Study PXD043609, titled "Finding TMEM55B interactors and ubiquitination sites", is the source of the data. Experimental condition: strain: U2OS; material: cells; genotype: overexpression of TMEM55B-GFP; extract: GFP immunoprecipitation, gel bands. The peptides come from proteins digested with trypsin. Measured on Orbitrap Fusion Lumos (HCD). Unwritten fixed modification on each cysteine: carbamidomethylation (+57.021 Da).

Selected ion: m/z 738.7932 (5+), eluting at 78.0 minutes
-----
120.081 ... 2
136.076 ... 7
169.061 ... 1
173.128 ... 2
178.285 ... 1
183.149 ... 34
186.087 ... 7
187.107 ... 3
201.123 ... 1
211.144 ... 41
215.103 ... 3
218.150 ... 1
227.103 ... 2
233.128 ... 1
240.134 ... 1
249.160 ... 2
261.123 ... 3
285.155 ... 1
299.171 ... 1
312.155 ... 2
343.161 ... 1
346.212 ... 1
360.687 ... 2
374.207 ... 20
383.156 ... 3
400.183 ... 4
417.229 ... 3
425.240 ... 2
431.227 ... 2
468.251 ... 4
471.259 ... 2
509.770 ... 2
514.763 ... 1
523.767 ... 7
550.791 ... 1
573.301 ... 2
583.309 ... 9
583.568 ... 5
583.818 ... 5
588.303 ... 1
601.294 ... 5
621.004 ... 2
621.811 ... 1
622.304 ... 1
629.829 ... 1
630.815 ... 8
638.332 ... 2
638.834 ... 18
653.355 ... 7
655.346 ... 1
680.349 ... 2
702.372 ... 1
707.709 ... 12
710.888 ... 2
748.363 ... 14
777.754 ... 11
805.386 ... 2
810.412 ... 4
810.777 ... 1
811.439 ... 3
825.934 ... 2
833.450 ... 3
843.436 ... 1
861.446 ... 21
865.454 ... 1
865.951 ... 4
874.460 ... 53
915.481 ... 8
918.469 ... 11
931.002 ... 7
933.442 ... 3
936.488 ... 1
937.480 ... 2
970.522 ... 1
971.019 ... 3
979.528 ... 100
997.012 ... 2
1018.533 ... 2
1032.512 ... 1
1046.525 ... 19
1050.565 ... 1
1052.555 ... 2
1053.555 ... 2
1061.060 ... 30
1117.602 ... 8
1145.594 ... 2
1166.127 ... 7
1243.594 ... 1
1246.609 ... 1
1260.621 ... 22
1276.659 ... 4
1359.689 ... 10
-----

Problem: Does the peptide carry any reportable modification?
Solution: None.

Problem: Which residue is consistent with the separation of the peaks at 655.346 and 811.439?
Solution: It works out to 156.093, which fits arginine (R) (residue mass 156.101).

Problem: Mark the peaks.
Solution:
655.346: y5
811.439: y6 +R
710.888: y11(2+)
825.934: y13(2+) +TE
874.460: y14(2+) +P
583.309: y14(3+)
931.002: y15(2+) +L
621.004: y15(3+)
979.528: y16(2+) +P
653.355: y16(3+)
1061.060: y17(2+) +Y
707.709: y17(3+)
1117.602: y18(2+) +L
1166.127: y19(2+) +P
777.754: y19(3+)
810.777: y20(3+) +V
601.294: b5
748.363: b6 +F
861.446: b7 +L
431.227: b7(2+)
918.469: b8 +G
1046.525: b9 +Q
523.767: b9(2+)
1145.594: b10 +V
573.301: b10(2+)
1260.621: b11 +D
630.815: b11(2+)
1359.689: b12 +V
680.349: b12(2+)
915.481: b16(2+)
702.372: y11-NH3(2+)
865.454: y14-H2O(2+)
865.951: y14-NH3(2+)
970.522: y16-H2O(2+)
971.019: y16-NH3(2+)
1052.555: y17-NH3(2+)
843.436: b7-H2O
514.763: b9-H2O(2+)
1243.594: b11-NH3
621.811: b11-H2O(2+)
622.304: b11-NH3(2+)
833.450: a7
1018.533: a9
183.149: internal PL-CO
186.087: internal GQ
187.107: internal VD-CO
211.144: internal PL
215.103: internal VD
233.128: internal YP-CO
261.123: internal YP
285.155: internal GQV
299.171: internal LGQ
312.155: internal DVP
343.161: internal QVD
374.207: internal PLY
400.183: internal GQVD
425.240: internal DVPL
471.259: internal PLYP
120.081: imm. F
136.076: imm. Y

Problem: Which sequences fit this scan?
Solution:
1) LTRDDFLGQVDVPLYPLPTENPRLERPYTFK, 99%

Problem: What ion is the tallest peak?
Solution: m/z: 979.528 | Ion: y16(2+) | Description: the last 16 residues (PLPTENPRLERPYTFK), charge 2+

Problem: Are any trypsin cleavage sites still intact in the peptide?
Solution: The peptide has 2, after R3 and R23.

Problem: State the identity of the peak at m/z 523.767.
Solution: The peak at m/z 523.767 is b9(2+): the first 9 residues (LTRDDFLGQ), charge 2+.

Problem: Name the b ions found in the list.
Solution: b5, b6, b7, b8, b9, b10, b11, b12 and b16.